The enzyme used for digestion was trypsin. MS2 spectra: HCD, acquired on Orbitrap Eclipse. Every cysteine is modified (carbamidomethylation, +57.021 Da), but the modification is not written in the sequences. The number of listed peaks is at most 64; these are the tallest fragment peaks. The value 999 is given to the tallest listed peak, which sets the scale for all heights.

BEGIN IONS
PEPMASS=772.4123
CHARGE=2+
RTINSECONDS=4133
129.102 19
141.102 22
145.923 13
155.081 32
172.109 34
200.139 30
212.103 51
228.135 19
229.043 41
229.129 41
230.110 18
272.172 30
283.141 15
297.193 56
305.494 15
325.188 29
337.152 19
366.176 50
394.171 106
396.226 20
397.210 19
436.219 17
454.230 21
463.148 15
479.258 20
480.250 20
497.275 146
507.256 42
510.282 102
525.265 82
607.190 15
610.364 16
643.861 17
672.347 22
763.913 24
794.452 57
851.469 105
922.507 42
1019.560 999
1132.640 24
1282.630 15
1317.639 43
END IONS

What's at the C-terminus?
Residue: arginine (R).

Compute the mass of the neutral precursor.
The calculation (m/z − 1.00728) × 2 returns 1542.810 Da.

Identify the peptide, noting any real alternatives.
EAGPGLPAGPSLPQPR [0.99]

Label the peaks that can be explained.
ion	m/z
int(GP)	155.081
int(GPG)	212.103
a3	230.110
y2	272.172
int(AGPG)	283.141
int(GPGL)	325.188
b4-H2O	337.152
b5-H2O	394.171
y4-NH3	480.250
y4	497.275
b6-H2O	507.256
y10 2+	510.282
b6	525.265
y5	610.364
y13 2+	643.861
y7	794.452
y8	851.469
y9	922.507
y10	1019.560
y11	1132.640